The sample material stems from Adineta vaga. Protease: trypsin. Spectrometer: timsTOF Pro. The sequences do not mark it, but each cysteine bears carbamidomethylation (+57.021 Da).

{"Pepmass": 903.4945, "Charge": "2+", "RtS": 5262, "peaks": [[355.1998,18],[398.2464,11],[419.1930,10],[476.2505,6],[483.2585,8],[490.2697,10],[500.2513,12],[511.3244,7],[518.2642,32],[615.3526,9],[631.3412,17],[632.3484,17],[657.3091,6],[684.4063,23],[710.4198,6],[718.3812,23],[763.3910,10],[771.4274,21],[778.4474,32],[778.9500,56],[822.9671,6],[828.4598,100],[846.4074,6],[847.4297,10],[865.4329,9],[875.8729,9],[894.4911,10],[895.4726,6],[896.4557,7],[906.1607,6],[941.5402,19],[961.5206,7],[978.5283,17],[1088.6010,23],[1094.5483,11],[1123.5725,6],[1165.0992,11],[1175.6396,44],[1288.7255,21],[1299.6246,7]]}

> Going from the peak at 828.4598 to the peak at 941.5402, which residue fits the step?
The interval measures 113.0804 and matches leucine or isoleucine (L/I), residue mass 113.0841.

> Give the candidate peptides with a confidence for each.
YSPAVISFLGSPIIDAR (99%)

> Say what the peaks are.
[(355.1998, "internal-SPAV"), (419.1930, "b(4)"), (500.2513, "b(5)-H2O"), (518.2642, "b(5)"), (615.3526, "internal-PAVISF"), (631.3412, "b(6)"), (684.4063, "y(6)"), (718.3812, "b(7)"), (771.4274, "y(7)"), (778.4474, "y(15)^2+"), (778.9500, "y(15)^2+ 13C"), (828.4598, "y(8)"), (847.4297, "b(8)-H2O"), (865.4329, "b(8)"), (894.4911, "precursor-H2O^2+"), (941.5402, "y(9)"), (978.5283, "b(9)"), (1088.6010, "y(10)"), (1175.6396, "y(11)"), (1288.7255, "y(12)")]

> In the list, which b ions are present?
b4, b5, b6, b7, b8 and b9.